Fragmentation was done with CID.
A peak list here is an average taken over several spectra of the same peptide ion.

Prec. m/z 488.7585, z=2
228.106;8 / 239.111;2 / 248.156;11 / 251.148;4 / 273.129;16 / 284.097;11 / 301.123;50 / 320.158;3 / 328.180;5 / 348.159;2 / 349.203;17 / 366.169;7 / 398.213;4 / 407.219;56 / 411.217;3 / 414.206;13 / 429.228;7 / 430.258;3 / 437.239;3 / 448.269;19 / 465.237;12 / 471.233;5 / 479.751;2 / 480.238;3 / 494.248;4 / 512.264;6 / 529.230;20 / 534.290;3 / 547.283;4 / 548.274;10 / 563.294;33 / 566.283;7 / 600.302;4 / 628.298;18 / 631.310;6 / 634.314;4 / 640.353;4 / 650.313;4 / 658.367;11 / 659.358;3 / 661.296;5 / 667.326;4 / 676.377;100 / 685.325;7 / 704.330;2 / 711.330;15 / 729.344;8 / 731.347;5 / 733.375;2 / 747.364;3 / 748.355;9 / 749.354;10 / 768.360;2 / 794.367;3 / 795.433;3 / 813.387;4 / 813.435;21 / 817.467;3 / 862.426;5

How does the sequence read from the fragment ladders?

With m/z 488.7585 and charge 2+, the precursor has a neutral mass of 975.502 Da.

Beginning at water plus a proton (19.018), read the y ions from the C-terminus:
y2 248.156: +229.138 = a gap (could be K + T, in either order)
y3 349.203: +101.047 = T
y4 448.269: +99.066 = V
y5 563.294: +115.025 = D
y6 676.377: +113.083 = L/I
y7 813.435: +137.058 = H
Interval from the last y ion to the full peptide (MH+): 163.07 = Y

Series: b; read from: N-terminus; start: a proton (1.007):
b2 301.123: +300.116 = a gap (could be H + Y, or N + W, in either order)
b3 414.206: +113.083 = L/I
b4 529.230: +115.024 = D
b5 628.298: +99.068 = V
b6 729.344: +101.046 = T
Interval from the last b ion to the full peptide (MH+ less H2O): 229.16 = a gap (could be K + T, in either order)

That gives YHLDVT<229.138>; these steps do not settle the rest. I and L are not distinguished.

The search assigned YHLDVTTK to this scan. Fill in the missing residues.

Gap 229.138 -> TK (229.143)
Calculated mass 975.503 Da; observed 975.502 Da.

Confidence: 99%
Ions assigned: 248.156: y2; 349.203: y3; 448.269: y4; 563.294: y5; 676.377: y6; 813.435: y7; 407.219: y7^2; 301.123: b2; 414.206: b3; 529.230: b4; 628.298: b5; 729.344: b6; 430.258: y4-H2O; 658.367: y6-H2O; 398.213: y7-H2O^2; 711.330: b6-H2O; 273.129: a2; 600.302: a5; 480.238: parent-NH3^2; 251.148: int(HL); 328.180: int(LDV); 366.169: int(HLD); 429.228: int(LDVT); 465.237: int(HLDV)